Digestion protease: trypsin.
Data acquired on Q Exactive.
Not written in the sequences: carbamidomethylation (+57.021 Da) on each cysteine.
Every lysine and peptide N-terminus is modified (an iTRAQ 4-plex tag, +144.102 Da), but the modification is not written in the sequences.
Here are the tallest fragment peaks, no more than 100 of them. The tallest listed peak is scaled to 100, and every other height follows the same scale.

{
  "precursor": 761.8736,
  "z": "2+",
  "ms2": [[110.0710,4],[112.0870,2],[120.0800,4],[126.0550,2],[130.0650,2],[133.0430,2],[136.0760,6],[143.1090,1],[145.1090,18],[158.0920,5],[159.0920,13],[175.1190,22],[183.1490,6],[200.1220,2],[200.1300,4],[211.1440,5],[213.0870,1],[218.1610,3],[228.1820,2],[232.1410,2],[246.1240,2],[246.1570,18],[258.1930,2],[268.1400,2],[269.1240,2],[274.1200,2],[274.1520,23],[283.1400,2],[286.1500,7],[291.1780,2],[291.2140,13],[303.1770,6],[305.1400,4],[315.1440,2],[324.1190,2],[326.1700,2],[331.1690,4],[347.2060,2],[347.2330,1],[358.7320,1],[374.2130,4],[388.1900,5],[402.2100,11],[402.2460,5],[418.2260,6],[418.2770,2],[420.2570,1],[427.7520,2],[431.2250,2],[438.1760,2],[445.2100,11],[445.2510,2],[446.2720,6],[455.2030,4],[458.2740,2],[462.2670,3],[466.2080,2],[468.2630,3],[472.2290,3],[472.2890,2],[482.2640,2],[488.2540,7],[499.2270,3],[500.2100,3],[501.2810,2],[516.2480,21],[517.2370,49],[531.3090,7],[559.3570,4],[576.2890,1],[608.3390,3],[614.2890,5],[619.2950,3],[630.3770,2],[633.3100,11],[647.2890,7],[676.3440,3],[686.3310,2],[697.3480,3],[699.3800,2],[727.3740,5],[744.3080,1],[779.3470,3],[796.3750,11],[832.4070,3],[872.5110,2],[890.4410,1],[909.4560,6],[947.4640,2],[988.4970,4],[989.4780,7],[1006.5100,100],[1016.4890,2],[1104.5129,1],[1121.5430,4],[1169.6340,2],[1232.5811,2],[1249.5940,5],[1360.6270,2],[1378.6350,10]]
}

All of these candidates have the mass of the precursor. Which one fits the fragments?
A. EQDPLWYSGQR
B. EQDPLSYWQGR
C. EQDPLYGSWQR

The answer is C, EQDPLYGSWQR. Matched fragment ions of the b and y series: 12 for A, 12 for B and 16 for C.

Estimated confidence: near certain, 99%
Labelled peaks: {"immonium R-NH3": 112.09, "immonium Y": 136.08, "whole tag": 145.11, "y(1)-NH3": 158.09, "immonium W": 159.09, "y(1)": 175.12, "internal-PL-CO": 183.15, "internal-PL": 211.14, "internal-DP": 213.09, "internal-SW-CO": 246.12, "a(1)": 246.16, "internal-SW": 274.12, "b(1)": 274.15, "y(2)-NH3": 286.15, "y(2)": 303.18, "internal-WQ": 315.14, "internal-DPL": 326.17, "a(2)": 374.21, "b(2)": 402.21, "y(3)-NH3": 472.23, "b(3)-H2O": 499.23, "b(3)-NH3": 500.21, "b(3)": 517.24, "y(4)": 576.29, "b(4)": 614.29, "y(5)": 633.31, "a(5)": 699.38, "b(5)": 727.37, "y(6)-NH3": 779.35, "y(6)": 796.38, "b(6)": 890.44, "y(7)": 909.46, "b(7)": 947.46, "y(8)-H2O": 988.50, "y(8)-NH3": 989.48, "y(8)": 1006.51, "b(8)-H2O": 1016.49, "y(9)-NH3": 1104.51, "y(9)": 1121.54, "y(10)": 1249.59}